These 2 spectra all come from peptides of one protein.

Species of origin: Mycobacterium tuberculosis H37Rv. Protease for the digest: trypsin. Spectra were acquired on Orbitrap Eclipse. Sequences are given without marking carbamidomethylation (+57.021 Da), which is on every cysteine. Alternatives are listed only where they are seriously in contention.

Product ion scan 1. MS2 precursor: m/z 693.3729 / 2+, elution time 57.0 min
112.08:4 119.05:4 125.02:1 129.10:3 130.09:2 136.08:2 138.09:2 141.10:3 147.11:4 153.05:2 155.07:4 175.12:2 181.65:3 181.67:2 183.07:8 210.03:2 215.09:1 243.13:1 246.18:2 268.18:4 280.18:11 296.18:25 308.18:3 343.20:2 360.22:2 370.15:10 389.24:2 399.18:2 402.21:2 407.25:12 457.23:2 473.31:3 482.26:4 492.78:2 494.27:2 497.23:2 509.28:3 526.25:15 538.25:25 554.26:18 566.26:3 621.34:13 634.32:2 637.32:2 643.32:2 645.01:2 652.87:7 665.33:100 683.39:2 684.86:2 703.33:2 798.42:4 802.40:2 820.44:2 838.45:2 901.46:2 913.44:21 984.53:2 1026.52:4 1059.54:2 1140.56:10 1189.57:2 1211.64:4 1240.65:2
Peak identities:
147.11 y1
246.18 y2
360.22 y3
473.31 y4
984.53 y9
492.78 y9 2+
402.21 b4
683.39 b7
798.42 b8
913.44 b9
457.23 b9 2+
1026.52 b10
1140.56 b11
129.10 y1-H2O
130.09 y1-NH3
343.20 y3-NH3
684.86 precursor-NH3 2+
First choice: SSARPALDDINVK
Reliability: 99%
Runners-up: nothing close

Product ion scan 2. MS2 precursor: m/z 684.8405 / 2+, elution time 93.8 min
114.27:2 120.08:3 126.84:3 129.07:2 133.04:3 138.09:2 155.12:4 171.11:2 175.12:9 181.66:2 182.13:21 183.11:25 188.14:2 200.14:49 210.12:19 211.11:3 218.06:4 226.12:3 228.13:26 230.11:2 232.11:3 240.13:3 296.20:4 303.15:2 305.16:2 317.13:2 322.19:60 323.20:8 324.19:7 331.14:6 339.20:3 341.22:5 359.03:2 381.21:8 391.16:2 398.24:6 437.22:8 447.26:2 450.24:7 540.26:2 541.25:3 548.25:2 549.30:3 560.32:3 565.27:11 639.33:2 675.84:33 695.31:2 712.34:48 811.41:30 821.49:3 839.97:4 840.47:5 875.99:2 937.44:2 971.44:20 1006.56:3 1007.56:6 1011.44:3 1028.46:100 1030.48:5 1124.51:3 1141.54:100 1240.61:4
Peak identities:
175.12 y1
322.19 y2
437.22 y3
565.27 y4
712.34 y5
811.41 y6
971.44 y7
1028.46 y8
1141.54 y9
1240.61 y10
228.13 b2
341.22 b3
398.24 b4
305.16 y2-NH3
548.25 y4-NH3
695.31 y5-NH3
1011.44 y8-NH3
1124.51 y9-NH3
210.12 b2-H2O
211.11 b2-NH3
324.19 b3-NH3
381.21 b4-NH3
540.26 b5-H2O
541.25 b5-NH3
639.33 b6-H2O
200.14 a2
675.84 precursor-H2O 2+
171.11 IG internal
218.06 GC internal
317.13 GCV internal
331.14 IGC internal
391.16 FQD internal
120.08 immonium F
133.04 immonium C(cam)
First choice: QVIGCVFQDFR
Reliability: 99%
Runners-up: nothing close

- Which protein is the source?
  Cell division ATP-binding protein FtsE (ftsE, O05779).

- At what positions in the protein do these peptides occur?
  SSARPALDDINVK (14-26), QVIGCVFQDFR (81-91).

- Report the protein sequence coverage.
  Of 230 residues, they cover 24 (10%).